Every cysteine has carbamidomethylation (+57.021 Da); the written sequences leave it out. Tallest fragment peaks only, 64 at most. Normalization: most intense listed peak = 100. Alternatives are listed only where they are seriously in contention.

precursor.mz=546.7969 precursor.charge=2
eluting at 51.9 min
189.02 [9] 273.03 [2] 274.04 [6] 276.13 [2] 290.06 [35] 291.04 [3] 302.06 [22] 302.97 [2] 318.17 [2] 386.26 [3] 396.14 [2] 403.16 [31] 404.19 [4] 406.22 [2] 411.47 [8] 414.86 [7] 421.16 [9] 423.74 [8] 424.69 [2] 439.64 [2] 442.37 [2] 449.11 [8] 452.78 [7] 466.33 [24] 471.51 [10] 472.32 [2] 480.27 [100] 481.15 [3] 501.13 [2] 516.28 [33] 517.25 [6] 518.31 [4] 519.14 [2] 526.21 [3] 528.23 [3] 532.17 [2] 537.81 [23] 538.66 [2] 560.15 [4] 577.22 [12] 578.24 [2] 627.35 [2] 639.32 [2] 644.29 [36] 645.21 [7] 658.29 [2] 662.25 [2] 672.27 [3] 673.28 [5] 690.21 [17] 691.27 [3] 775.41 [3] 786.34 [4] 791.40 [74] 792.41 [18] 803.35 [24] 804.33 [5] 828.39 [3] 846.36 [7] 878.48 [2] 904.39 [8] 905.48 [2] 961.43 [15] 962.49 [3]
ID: MGIFQLLRD
Certainty: high
Theoretical neutral mass: 1091.5798 Da; Precursor error: -0.5 ppm; Matched intensity: 82%; Bond coverage: 8 of 8; Specificity: one end was not made by the enzyme
Identified fragments: b(2) (189.02), a(3) (274.04), y(2) (290.06), b(3) (302.06), y(3) (403.16), y(3) 13C (404.19), a(4) (421.16), b(4) (449.11), y(7)²⁺ (452.78), b(8)²⁺ (480.27), y(4) (516.28), y(4) 13C (517.25), prec-H2O²⁺ (537.81), b(5)-NH3 (560.15), b(5) (577.22), b(5) 13C (578.24), y(5)-NH3 (627.35), y(5) (644.29), y(5) 13C (645.21), a(6) (662.25), b(6)-H2O (672.27), b(6)-NH3 (673.28), b(6) (690.21), b(6) 13C (691.27), a(7) (775.41), b(7)-NH3 (786.34), y(6) (791.40), y(6) 13C (792.41), b(7) (803.35), b(7) 13C (804.33), y(7) (904.39), y(7) 13C (905.48), y(8) (961.43), y(8) 13C (962.49)

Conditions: Synthetic tryptic peptides representing human proteins were made in pools of about 1,000 peptides and measured by LC-MS/MS. Runs differ by peptide pool and by fragmentation method (HCD, CID, ETD, EThCD), to build a spectral library for deep-learning spectrum prediction. Experimental condition: run type: standard; material: synthetic tryptic peptide pool. Tandem mass spectra were obtained on Orbitrap Fusion ETD by means of CID fragmentation. Expect fragment mass errors of up to 0.5 m/z. Material: synthetic peptides.